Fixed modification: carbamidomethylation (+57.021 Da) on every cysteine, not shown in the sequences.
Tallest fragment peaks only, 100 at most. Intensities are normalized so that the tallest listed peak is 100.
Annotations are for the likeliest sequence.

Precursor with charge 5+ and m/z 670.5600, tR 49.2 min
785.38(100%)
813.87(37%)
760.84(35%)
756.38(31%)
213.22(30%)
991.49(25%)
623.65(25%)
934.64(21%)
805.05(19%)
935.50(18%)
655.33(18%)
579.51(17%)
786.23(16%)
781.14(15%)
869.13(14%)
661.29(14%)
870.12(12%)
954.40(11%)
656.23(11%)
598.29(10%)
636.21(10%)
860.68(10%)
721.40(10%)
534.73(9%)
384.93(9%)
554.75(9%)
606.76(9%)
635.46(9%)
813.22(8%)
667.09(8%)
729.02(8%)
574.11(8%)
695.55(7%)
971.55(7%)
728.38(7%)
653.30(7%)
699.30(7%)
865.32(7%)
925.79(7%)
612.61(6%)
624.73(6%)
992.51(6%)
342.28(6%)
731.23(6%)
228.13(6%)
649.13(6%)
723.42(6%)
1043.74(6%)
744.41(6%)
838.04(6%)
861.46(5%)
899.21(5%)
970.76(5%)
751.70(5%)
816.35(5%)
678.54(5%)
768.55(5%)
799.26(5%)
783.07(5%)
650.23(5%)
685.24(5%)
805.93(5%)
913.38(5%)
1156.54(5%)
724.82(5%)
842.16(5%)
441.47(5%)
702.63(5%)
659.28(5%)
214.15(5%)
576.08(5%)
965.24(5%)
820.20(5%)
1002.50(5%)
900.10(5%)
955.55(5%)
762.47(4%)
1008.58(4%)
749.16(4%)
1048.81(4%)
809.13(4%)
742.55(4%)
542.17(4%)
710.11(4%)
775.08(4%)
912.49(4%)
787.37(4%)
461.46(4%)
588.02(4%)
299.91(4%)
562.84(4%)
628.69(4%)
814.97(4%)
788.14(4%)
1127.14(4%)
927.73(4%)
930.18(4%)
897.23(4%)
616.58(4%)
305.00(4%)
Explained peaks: 213.22 b2, 991.49 b9-H2O or y18(2+), 623.65 y17(3+), 934.64 y17(2+), 805.05 y15(2+), 655.33 y7, 869.13 y16(2+), 661.29 y18(3+), 954.40 y10, 598.29 y6, 636.21 b6-NH3, 384.93 y8(2+), 635.46 b6-H2O, 653.30 b6, 955.55 y10 iso1
Peptide candidates:
  VLVQNVKDLDMLLMQSYKYIGEIGHGVSAK 0.99
Mods: none
Theoretical neutral mass: 3347.7622 Da
Mass error: +0.4 ppm
Bond coverage: 10 of 29
Protein match: 60S ribosomal protein L32 (rpl-32, Q22716)
Position in protein: 76-105
Organism: Caenorhabditis elegans

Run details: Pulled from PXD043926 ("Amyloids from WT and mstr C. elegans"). The material is from Caenorhabditis elegans. The sample: strain: N2; genotype: wild type; material: whole worms; time: young adult; extract: amyloid enrichment (water-recovered, NaCl-precipitated insoluble fraction). The protease here was trypsin. The instrument in this experiment was Orbitrap Fusion Lumos; ions were fragmented by HCD. Fragment tolerance: 0.5 m/z.